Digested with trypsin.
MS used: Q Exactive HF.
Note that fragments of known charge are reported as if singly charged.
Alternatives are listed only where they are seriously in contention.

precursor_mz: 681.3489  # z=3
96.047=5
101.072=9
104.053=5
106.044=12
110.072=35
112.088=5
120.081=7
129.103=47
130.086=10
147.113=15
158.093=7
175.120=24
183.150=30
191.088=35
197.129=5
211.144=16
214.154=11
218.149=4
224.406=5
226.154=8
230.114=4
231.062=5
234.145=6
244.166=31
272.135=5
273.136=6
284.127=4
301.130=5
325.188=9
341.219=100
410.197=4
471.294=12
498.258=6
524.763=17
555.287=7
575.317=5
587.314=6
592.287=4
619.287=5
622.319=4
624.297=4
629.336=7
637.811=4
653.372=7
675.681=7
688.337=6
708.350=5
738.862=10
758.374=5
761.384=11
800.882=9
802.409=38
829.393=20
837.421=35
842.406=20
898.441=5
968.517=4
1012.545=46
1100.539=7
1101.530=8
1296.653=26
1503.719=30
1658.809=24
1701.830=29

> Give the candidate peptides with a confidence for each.
RDREPAPPEPETQPTPPK
Match confidence: very high, 99%

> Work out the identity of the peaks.
341.219 is y3, 129.103 is y1-H2O, 244.166 is y2, 1503.719 is b13, 1701.830 is b15, 842.406 is b15-H2O++, 524.763 is b9++, 147.113 is y1, 130.086 is y1-NH3, 101.072 is imm. Q, 325.188 is y6-H2O++, 226.154 is y2-H2O, 675.681 is parent-NH3+++, 688.337 is b12++, 708.350 is b6-NH3, 112.088 is imm. R-NH3, 272.135 is b2, 637.811 is b11++

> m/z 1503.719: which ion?
mz=1503.719; ion=b13; description=the first 13 residues (RDREPAPPEPETQ), charge 1+

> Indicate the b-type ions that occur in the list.
b2, b9, b11, b12, b13 and b15.

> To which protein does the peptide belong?
Secreted protein (SRIMR7_24585, A0ABY3Z5F8), residues 39 to 56.

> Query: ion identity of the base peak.
The ion at m/z 341.219 is y3, corresponding to the last 3 residues (PPK), charge 1+.